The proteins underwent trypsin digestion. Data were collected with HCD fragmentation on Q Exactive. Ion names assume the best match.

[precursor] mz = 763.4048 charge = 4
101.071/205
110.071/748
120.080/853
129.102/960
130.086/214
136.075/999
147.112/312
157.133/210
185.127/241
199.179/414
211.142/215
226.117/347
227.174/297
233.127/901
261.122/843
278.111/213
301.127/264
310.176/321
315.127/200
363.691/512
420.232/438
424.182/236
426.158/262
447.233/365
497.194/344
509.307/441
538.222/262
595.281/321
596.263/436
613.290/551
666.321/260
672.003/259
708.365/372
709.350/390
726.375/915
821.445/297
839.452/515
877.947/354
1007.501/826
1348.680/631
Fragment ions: {"147.112": "y1 +K", "310.176": "y2 +Y", "447.233": "y3 +H", "1348.680": "y11", "1007.501": "y16++", "672.003": "y16+++", "613.290": "b7", "726.375": "b8 +L", "839.452": "b9 +L", "129.102": "y1-H2O", "130.086": "y1-NH3", "426.158": "b5-NH3", "497.194": "b6-NH3", "595.281": "b7-H2O", "596.263": "b7-NH3", "708.365": "b8-H2O", "709.350": "b8-NH3", "821.445": "b9-H2O", "101.071": "a1", "199.179": "internal-LL-CO", "227.174": "internal-LL", "233.127": "internal-PY-CO", "261.122": "internal-PY", "278.111": "internal-YN", "301.127": "internal-HY", "315.127": "internal-QEG", "424.182": "internal-PYY", "666.321": "internal-PYYNK", "110.071": "imm H", "136.075": "imm Y"}
Proposed sequence: QAGADAVLLVVPYYNKPTQEGLYLHYK (90%)
Calculated mass: 3049.5913 Da
Share of listed intensity explained: 78%
Bond coverage: 8 of 26
Stretches of unproven order: Q1-V7, P12-K16, P17-L24